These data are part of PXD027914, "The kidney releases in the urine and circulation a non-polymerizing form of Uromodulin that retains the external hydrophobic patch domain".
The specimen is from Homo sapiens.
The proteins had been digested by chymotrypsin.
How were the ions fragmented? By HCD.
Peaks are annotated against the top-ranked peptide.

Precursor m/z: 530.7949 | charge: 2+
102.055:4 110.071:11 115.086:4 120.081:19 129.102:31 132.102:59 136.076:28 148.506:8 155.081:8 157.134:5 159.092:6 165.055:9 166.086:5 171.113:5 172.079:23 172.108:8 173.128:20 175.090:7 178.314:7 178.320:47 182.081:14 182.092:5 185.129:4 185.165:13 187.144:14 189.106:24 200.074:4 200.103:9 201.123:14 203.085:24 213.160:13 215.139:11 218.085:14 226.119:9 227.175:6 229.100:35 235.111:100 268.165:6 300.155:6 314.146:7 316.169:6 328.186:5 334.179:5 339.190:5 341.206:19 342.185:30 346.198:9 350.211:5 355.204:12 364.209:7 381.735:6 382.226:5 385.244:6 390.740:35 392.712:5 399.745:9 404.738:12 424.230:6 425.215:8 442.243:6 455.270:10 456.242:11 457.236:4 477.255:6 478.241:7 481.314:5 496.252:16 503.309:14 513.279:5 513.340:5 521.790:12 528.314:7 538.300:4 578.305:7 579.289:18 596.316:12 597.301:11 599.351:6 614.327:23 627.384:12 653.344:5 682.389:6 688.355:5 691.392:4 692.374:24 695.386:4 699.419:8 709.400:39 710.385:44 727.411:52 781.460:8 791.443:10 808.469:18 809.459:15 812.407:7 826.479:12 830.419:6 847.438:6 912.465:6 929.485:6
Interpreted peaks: y1 at 132.102 | a2 at 172.108 | b2-H2O at 182.092 | b2 at 200.103 | y2 at 235.111 | b3 at 314.146 | y3-H2O at 316.169 | y3 at 334.179 | b7-H2O 2+ at 355.204 | b7 2+ at 364.209 | ATLV internal at 385.244 | b8-H2O 2+ at 404.738 | b4-H2O at 424.230 | b4-NH3 at 425.215 | b4 at 442.243 | b9-H2O 2+ at 456.242 | b5-NH3 at 496.252 | b5 at 513.279 | precursor-H2O 2+ at 521.790 | b6-H2O at 596.316 | b6-NH3 at 597.301 | b6 at 614.327 | a7 at 699.419 | b7-H2O at 709.400 | b7-NH3 at 710.385 | b7 at 727.411 | b8-H2O at 808.469 | b8-NH3 at 809.459 | b8 at 826.479 | b9-NH3 at 912.465 | b9 at 929.485
Peptide candidates:
* QANKATLVCL (99%)
Mods: none; Mass error: +0.5 ppm; Backbone bonds with an ion: 8 of 9; Measured neutral mass: 1059.575 Da